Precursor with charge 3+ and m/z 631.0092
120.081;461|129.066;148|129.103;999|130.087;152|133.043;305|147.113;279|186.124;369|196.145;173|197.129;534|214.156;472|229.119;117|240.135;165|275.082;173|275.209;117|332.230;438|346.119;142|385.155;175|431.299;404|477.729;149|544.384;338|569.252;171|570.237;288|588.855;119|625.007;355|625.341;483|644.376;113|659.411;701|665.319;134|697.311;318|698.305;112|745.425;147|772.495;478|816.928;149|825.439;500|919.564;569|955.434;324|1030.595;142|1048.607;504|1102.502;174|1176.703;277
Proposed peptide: QIC[Carbamidomethyl]NAQKEFLDIVGKK
P(correct): 0.99
Chemical formula: C83H139N23O25S | Bond coverage: 12 of 15 | Stretches of unproven order: Q1-I2, N4-Q6
Fragment matches: 129.103 [y1-H2O], 659.411 [y6], 919.564 [y8], 1048.607 [y9], 825.439 [y14²⁺], 625.341 [precursor-H2O³⁺ M+1], 772.495 [y7], 214.156 [a2], 120.081 [imm(F)], 332.230 [y3], 431.299 [y4], 186.124 [int. GK], 625.007 [precursor-H2O³⁺], 544.384 [y5], 955.434 [b8-NH3], 697.311 [b6-H2O], 133.043 [imm(C(cam))], 570.237 [b5-NH3], 147.113 [y1], 1176.703 [y10], 385.155 [b3-NH3], 1102.502 [b9-NH3], 275.082 [int. C[Carbamidomethyl]N], 569.252 [b5-H2O], 130.087 [y1-NH3], 816.928 [y14-NH3²⁺], 477.729 [b8-H2O²⁺], 745.425 [y13²⁺], 346.119 [int. C[Carbamidomethyl]NA], 1030.595 [y9-H2O], 665.319 [b11-H2O²⁺], 588.855 [y10²⁺], 275.209 [y2], 229.119 [int. LD], 644.376 [y11-NH3²⁺], 698.305 [b6-H2O M+1]

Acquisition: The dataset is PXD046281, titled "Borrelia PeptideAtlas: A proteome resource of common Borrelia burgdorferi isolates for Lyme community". The sample was taken from Borreliella burgdorferi. The sample: run type: fraction series; strain: B31-5A4; extract: total proteome, high pH reversed-phase fractionation; fraction: fraction 11.